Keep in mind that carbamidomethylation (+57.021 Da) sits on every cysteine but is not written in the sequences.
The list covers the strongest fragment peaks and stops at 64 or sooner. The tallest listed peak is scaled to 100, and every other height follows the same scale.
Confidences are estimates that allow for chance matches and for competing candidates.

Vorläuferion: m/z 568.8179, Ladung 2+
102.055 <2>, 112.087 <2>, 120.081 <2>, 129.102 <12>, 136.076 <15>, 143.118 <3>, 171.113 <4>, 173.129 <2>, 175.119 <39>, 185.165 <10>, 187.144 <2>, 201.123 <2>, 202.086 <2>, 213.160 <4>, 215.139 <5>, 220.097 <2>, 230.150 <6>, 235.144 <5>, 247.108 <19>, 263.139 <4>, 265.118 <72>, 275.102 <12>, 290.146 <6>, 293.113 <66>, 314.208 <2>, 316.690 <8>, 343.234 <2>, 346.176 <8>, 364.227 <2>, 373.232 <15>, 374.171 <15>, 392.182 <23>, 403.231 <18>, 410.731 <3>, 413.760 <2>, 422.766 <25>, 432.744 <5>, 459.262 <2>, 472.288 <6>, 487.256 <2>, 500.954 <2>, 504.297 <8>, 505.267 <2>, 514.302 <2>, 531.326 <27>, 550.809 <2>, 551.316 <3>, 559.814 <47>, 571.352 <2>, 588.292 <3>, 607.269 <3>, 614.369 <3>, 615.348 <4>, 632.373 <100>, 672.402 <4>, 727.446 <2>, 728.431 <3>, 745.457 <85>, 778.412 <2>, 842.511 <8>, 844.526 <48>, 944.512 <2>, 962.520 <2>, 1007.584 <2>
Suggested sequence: EYVITKLDR
Confidence in the match: very strong
Modified residues: none | Chemical formula: C51H85N13O16 | Monoisotopic mass: 1135.6237 Da | Mass error: -2.2 ppm | Explained intensity: 87% | Protein's organism: Burkholderia thailandensis | Precursor neutral mass: 1135.621 Da | Residues the ladder does not order: none
Fragment matches:
m/z 102.055: a1
m/z 112.087: immonium R-NH3
m/z 136.076: immonium Y
m/z 175.119: y1
m/z 185.165: internal VI-CO
m/z 187.144: internal IT-CO
m/z 213.160: internal VI
m/z 215.139: internal IT
m/z 230.150: internal TK
m/z 235.144: internal YV-CO
m/z 263.139: internal YV
m/z 265.118: a2
m/z 275.102: b2-H2O
m/z 290.146: y2
m/z 293.113: b2
m/z 314.208: internal VIT
m/z 316.690: y5++
m/z 343.234: internal ITK
m/z 364.227: y6-H2O++
m/z 373.232: y6++
m/z 374.171: b3-H2O
m/z 392.182: b3
m/z 403.231: y3
m/z 413.760: y7-H2O++
m/z 422.766: y7++
m/z 487.256: b4-H2O
m/z 504.297: y8++
m/z 505.267: b4
m/z 514.302: y4-NH3
m/z 531.326: y4
m/z 559.814: precursor-H2O++
m/z 615.348: y5-NH3
m/z 632.373: y5
m/z 727.446: y6-H2O
m/z 728.431: y6-NH3
m/z 745.457: y6
m/z 844.526: y7
m/z 944.512: b8-H2O
m/z 962.520: b8
m/z 1007.584: y8

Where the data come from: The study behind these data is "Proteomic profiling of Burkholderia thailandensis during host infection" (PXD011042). Species listed for the study: Homo sapiens and Burkholderia thailandensis. Conditions of this sample: extract: total lysate (input); fraction: gel band 10. Digestion of the proteins employed trypsin. Measurements were performed with Q Exactive as the instrument.